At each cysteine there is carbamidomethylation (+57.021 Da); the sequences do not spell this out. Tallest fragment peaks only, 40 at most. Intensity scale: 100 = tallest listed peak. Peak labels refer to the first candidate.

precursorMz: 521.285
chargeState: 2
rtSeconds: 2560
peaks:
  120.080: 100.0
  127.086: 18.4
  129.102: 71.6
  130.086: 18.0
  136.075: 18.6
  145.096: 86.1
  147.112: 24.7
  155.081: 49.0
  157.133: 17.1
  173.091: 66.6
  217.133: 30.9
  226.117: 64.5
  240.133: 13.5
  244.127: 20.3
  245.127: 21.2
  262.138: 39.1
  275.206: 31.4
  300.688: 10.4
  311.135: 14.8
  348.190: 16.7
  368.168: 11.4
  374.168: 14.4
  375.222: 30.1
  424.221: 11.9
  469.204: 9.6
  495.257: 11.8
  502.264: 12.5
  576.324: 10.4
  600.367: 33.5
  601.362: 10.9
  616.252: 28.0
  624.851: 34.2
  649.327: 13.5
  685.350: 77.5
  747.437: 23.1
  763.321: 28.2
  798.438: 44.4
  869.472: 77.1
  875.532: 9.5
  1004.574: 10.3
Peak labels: [(120.08, "immonium F"), (129.10, "y1-H2O"), (130.09, "y1-NH3"), (136.08, "immonium Y"), (145.10, "a2"), (147.11, "y1"), (155.08, "b2-H2O"), (173.09, "b2"), (226.12, "b3-H2O"), (244.13, "b3"), (262.14, "y2"), (311.14, "internal-YF"), (348.19, "internal-ALY"), (375.22, "y3"), (424.22, "internal-LYF"), (495.26, "internal-ALYF"), (502.26, "b5-H2O"), (649.33, "b6-H2O"), (685.35, "y5"), (798.44, "y6"), (869.47, "y7")]
What it could be:
1) ATALYFIDK [99%]
Calculated mass: 1040.5542 Da
Bond coverage: 6 of 8
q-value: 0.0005
Protein match: DNA topoisomerase 1 (top-1, O17966)
Protein positions: 518-526
Taxon: Caenorhabditis elegans
Precursor neutral mass: 1040.555 Da
Order not fixed by the main ion series: A1-T2, Y5-F6

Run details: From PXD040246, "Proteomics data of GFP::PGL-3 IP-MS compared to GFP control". The sample material stems from Caenorhabditis elegans. Conditions of this sample: material: embryos; treatment: heat stress (26 °C); extract: GFP-Trap immunoprecipitation. The peptides result from digestion with trypsin. Peptides were fragmented with HCD and the spectra were recorded on Orbitrap Exploris 480.